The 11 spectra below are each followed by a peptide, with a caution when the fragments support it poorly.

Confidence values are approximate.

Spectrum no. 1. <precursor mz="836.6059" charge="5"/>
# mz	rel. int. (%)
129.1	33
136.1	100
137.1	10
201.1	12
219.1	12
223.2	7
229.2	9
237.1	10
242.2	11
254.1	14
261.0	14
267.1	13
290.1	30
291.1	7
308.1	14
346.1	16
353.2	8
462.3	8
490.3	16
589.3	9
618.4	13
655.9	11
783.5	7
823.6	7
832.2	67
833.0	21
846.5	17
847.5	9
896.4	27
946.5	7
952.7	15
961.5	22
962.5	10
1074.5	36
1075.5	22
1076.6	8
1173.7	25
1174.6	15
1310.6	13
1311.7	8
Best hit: none found

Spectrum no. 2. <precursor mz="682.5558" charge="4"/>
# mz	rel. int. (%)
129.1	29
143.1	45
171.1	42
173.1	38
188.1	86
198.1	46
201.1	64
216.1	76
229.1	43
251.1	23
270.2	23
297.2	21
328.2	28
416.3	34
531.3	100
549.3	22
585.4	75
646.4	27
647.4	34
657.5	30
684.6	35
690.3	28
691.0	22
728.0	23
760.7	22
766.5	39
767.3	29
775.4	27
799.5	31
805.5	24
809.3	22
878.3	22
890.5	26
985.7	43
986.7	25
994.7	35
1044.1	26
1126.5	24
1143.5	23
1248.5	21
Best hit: NTVDLVNTHHLHSSS[Phospho]DDEDDRLK
Conf.: very low
Other contenders: NTVDLVNTHHLHSS[Phospho]SDDEDDRLK (very low); NTVDLVNTHHLHS[Phospho]SSDDEDDRLK (very low); NTVDLVNT[Phospho]HHLHSSSDDEDDRLK (very low)
Explained peaks under the best match: 416.3 y3; 531.3 y4; 646.4 y5; 775.4 y6; 890.5 y7; 216.1 b2; 129.1 y1-H2O; 198.1 b2-H2O; 297.2 b3-H2O; 188.1 a2

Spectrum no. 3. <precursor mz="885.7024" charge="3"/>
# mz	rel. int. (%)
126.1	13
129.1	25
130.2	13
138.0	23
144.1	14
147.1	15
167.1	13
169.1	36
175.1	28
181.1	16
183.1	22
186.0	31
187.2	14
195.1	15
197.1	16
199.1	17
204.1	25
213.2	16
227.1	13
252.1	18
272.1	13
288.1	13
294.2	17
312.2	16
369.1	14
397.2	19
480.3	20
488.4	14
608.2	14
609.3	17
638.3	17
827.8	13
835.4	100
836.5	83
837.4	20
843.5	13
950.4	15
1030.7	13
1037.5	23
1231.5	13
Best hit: no confident match

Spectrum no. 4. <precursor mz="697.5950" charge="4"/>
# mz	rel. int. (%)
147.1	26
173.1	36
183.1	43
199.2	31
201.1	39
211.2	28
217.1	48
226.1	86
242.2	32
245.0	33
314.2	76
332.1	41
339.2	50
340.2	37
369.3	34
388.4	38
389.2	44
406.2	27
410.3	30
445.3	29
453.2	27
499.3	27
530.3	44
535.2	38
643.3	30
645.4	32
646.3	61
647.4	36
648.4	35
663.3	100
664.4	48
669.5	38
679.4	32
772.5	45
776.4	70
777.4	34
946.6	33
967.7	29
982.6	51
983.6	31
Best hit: unassigned

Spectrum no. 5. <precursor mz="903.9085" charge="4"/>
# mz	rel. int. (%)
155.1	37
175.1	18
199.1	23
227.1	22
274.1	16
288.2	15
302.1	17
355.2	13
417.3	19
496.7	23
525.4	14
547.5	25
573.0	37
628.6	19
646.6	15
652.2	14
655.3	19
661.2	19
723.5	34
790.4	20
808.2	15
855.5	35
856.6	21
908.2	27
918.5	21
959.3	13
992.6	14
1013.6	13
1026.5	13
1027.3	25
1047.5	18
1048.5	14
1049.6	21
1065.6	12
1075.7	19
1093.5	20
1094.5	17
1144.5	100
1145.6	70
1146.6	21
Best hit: RPASGADSLHTPEPESLS[Phospho]PGTPGFPEQEEDELR
Conf.: low
Other contenders: RPASGADSLHTPEPESLSPGT[Phospho]PGFPEQEEDELR (very low); RPASGADSLHTPEPES[Phospho]LSPGTPGFPEQEEDELR (very low)
Explained peaks under the best match: 175.1 y1; 288.2 y2; 417.3 y3; 661.2 y5; 790.4 y6; 918.5 y7; 1047.5 y8; 1144.5 y9; 573.0 y9++; 646.6 y10++; 655.3 b7; 855.5 b9; 992.6 b10; 1093.5 b11; 547.5 b11++; 808.2 b16-H2O++; 908.2 b18-H3PO4++; 1065.6 a11; 723.5 y12++ or b21+++; 856.6 b9 iso1; 1048.5 y8 iso1; 1094.5 b11 iso1; 1145.6 y9 iso1

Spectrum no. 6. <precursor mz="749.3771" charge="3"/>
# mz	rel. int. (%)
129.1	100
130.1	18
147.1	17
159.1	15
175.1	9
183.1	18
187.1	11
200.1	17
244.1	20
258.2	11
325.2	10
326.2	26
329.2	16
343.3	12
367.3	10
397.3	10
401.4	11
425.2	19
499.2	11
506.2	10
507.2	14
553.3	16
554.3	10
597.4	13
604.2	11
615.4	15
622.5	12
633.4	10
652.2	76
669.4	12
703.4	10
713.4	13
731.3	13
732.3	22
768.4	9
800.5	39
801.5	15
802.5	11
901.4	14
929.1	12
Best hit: unassigned

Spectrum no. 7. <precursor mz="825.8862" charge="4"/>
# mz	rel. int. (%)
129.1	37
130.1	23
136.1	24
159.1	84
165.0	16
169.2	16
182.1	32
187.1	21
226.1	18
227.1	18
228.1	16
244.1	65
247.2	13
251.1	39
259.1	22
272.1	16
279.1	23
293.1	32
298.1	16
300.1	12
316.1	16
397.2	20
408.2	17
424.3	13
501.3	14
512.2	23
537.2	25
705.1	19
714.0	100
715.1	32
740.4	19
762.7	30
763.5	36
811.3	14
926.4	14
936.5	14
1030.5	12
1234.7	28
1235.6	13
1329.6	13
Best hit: unidentified

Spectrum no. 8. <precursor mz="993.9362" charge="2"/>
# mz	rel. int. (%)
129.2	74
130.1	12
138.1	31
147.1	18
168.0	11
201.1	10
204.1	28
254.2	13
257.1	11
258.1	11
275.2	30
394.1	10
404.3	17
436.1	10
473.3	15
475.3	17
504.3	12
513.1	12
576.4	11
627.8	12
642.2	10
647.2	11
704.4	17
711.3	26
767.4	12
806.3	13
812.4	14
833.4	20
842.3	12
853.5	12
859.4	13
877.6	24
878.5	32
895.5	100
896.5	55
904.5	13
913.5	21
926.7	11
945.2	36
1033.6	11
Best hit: SKKES[Phospho]GEGAEAEGATAEGAK
Conf.: moderate
Other contenders: S[Phospho]KKESGEGAEAEGATAEGAK (very low)
Explained peaks under the best match: 147.1 y1; 275.2 y3; 404.3 y4; 475.3 y5; 576.4 y6; 647.2 y7; 704.4 y8; 833.4 y9; 904.5 y10; 1033.6 y11; 473.3 b4; 129.2 y1-H2O; 201.1 y2-NH3; 257.1 y3-H2O; 258.1 y3-NH3; 945.2 precursor-H3PO4++

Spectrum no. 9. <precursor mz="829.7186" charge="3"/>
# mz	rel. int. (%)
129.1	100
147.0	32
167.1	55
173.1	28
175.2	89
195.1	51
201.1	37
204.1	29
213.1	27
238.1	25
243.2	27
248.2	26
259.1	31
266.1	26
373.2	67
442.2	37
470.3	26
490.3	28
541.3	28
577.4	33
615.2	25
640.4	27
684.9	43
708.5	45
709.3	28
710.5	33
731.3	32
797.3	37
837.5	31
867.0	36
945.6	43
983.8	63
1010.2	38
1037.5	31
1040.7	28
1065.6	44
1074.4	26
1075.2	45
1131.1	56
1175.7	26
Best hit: not identified

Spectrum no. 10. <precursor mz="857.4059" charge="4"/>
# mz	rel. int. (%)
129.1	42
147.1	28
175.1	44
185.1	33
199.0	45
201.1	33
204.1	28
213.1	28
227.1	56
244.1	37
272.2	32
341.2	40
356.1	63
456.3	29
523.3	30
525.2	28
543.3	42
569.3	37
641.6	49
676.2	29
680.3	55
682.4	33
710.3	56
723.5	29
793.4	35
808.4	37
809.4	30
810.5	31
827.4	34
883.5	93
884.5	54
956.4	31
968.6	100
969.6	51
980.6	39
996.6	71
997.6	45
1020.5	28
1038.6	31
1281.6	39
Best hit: no reliable match

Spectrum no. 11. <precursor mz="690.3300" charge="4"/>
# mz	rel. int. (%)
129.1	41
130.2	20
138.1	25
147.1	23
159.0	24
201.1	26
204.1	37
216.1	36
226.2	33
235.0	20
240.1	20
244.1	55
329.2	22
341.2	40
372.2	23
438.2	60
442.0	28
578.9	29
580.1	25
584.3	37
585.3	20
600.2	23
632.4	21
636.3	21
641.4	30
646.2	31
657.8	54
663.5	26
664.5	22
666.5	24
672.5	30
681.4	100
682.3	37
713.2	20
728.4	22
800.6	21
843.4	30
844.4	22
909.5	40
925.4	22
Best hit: SGAILHSS[Phospho]PESTSHQLHPMPPDKPK
Conf.: low
Other contenders: SGAILHSSPES[Phospho]TSHQLHPMPPDKPK (very low); SGAILHSSPESTS[Phospho]HQLHPMPPDKPK (very low); SGAILHSSPEST[Phospho]SHQLHPMPPDKPK (very low)
Explained peaks under the best match: 147.1 y1; 244.1 y2; 372.2 y3; 584.3 y5; 681.4 y6; 341.2 y6++; 909.5 y8; 713.2 y12++; 216.1 b3; 329.2 b4; 800.6 b15++; 129.1 y1-H2O; 226.2 y2-H2O; 925.4 b17++ or b18-H3PO4++; 682.3 y6 iso1

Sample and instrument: In terms of species, the sample is from Mus musculus. For these measurements the instrument was Orbitrap Fusion Lumos. MS2 resolution: low (0.5 m/z tolerance).